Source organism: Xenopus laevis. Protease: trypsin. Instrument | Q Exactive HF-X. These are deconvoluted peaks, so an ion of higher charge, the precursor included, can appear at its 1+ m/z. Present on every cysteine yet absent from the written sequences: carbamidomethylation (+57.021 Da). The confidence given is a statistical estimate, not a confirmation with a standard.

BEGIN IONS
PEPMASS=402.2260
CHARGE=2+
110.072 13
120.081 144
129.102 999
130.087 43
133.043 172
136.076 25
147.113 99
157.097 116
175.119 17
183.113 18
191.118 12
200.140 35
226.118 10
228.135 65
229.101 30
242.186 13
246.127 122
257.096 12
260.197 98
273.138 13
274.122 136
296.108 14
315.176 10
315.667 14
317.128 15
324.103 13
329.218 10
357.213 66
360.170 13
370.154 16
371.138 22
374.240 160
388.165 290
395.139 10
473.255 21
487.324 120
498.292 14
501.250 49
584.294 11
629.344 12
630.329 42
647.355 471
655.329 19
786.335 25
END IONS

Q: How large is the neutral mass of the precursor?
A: The calculation (m/z − 1.00728) × 2 returns 802.437 Da.

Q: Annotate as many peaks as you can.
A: y1 +K at 147.113 | y2 +L at 260.197 | y3 +N at 374.240 | y4 +L at 487.324 | y5 +C at 647.355 | b2 +GV at 157.097 | b3 +C at 317.128 | y1-NH3 at 130.087 | y2-H2O at 242.186 | y3-NH3 at 357.213 | y5-NH3 at 630.329 | y5-NH3^2+ at 315.667 | a2 at 129.102 | LN-CO internal at 200.140 | LN internal at 228.135 | CL-CO internal at 246.127 | CL internal at 274.122 | CLN internal at 388.165 | CLNL internal at 501.250 | imm C(cam) at 133.043

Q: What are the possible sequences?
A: {"GVCLNLK": "99%"}

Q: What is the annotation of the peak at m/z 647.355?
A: What appears at m/z 647.355 is y5, namely the last 5 residues (CLNLK), charge 1+.

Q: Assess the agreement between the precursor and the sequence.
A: Since the calculated m/z is 402.2258, the error works out to +0.4 ppm.

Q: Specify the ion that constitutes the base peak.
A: The ion at m/z 129.102 is a2, corresponding to the first 2 residues (GV), charge 1+, minus CO.

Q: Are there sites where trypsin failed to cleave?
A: There are none.